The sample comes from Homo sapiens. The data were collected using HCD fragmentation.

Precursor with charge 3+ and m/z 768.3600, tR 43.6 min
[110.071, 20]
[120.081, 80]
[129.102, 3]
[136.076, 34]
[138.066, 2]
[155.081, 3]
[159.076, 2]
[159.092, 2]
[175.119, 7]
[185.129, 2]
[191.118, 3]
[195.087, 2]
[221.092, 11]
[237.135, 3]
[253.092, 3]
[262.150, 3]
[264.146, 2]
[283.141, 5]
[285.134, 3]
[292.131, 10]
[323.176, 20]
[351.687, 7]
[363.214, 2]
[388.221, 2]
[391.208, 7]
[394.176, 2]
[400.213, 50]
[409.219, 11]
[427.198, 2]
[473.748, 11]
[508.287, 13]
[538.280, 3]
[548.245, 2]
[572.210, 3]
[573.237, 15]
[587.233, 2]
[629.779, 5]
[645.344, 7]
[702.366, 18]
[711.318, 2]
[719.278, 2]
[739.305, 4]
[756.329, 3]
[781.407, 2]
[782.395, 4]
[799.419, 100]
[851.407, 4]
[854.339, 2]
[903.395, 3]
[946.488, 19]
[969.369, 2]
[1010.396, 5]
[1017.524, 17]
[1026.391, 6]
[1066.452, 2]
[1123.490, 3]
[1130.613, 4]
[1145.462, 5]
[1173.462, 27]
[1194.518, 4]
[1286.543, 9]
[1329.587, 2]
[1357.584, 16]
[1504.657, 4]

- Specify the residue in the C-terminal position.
  Arginine (R).

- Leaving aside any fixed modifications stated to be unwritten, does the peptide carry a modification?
  The answer is no.

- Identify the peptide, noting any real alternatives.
  YGAYFHDDGFLAFPGHVFSR
Match confidence: secure, 99%

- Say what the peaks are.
  imm(H) 110.071, imm(F) 120.081, imm(Y) 136.076, internal-PG 155.081, y1 175.119, internal-LA 185.129, internal-GH 195.087, b2 221.092, internal-HV 237.135, internal-HD 253.092, y2 262.150, internal-FH 285.134, b3 292.131, y5^2 323.176, y6^2 351.687, y3-18 391.208, y7^2 400.213, y3 409.219, y8^2 473.748, y4 508.287, internal-PGHVF 538.280, b10^2 587.233, y5 645.344, y6 702.366, y7-18 781.407, y7-17 782.395, y7 799.419, y15^2 851.407, b7 854.339, y8 946.488, b8 969.369, y9 1017.524, b9 1026.391, y10 1130.613, a10 1145.462, b10 1173.462, b11 1286.543, a12 1329.587, b12 1357.584, b13 1504.657

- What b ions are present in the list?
  b2, b3, b7, b8, b9, b10, b11, b12 and b13.

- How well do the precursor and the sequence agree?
  Since the calculated m/z is 768.3605, the error works out to -0.6 ppm.

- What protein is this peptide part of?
  Basement membrane-specific heparan sulfate proteoglycan core protein (HSPG2, P98160), residues 4202 to 4221.

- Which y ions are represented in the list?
  y1, y2, y3, y4, y5, y6, y7, y8, y9, y10 and y15.